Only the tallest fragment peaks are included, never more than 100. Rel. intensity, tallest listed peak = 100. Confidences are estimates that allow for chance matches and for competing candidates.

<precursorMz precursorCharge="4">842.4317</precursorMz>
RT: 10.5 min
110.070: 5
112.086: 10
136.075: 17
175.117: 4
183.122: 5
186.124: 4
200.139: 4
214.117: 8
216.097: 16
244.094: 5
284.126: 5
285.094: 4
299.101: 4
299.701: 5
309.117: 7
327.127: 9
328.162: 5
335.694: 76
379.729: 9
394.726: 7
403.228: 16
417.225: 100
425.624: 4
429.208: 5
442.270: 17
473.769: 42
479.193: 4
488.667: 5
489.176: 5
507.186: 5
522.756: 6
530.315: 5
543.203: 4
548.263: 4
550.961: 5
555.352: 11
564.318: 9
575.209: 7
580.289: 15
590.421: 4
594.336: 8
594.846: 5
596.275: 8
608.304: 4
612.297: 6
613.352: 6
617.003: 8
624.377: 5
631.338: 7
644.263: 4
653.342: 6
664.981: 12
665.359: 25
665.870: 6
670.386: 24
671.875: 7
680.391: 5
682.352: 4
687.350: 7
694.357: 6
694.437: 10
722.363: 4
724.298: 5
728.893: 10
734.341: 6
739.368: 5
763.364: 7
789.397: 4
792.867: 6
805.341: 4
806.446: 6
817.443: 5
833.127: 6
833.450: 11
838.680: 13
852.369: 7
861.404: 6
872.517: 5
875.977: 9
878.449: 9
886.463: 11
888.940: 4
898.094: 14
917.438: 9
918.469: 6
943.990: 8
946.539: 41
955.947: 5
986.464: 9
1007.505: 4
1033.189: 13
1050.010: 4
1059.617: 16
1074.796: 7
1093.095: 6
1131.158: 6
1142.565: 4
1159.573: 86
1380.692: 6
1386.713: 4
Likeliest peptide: (tmtpro)-HLDYLIQATNETNVNIPQM(ox)ADTLFER [90%]
Calculated monoisotopic mass: 3365.6886 Da
Precursor mass error: +2.7 ppm
Matched intensity: 58%
Bond coverage: 12 of 25
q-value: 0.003
Source protein: Clathrin coat assembly protein AP180 (SNAP91, O60641)
Protein positions: 41-66
Taxon: Homo sapiens
Order not fixed by the main ion series: A8-T9, N10-I16, P17-D21, L23-E25
Interpreted peaks: 417.225: b4++; 1159.573: y10-CH4SO; 335.694: b3++; 473.769: b5++; 946.539: b5; 665.359: y5; 670.386: b3; 136.075: immonium Y; 442.270: b1; 216.097: int(TN); 1059.617: b6; 580.289: y10-CH4SO++; 833.450: b4; 555.352: b2; 112.086: immonium R-NH3; 728.893: b10-NH3++; 564.318: y4; 594.336: b7++; 214.117: int(NV); 671.875: b9-NH3++; 763.364: y6-NH3; 612.297: y10++; 244.094: int(NE); 429.208: int(TNVN); 530.315: b6++; 110.070: immonium H; 680.391: b9++; 328.162: int(NVN); 186.124: int(NV-CO); 175.117: y1; 1007.505: b15-NH3++

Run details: Biological source: Homo sapiens. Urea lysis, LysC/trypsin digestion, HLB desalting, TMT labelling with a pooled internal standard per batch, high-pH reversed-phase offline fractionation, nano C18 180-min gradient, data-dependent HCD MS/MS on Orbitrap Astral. Digested with trypsin. Instrument: Orbitrap Astral, HCD.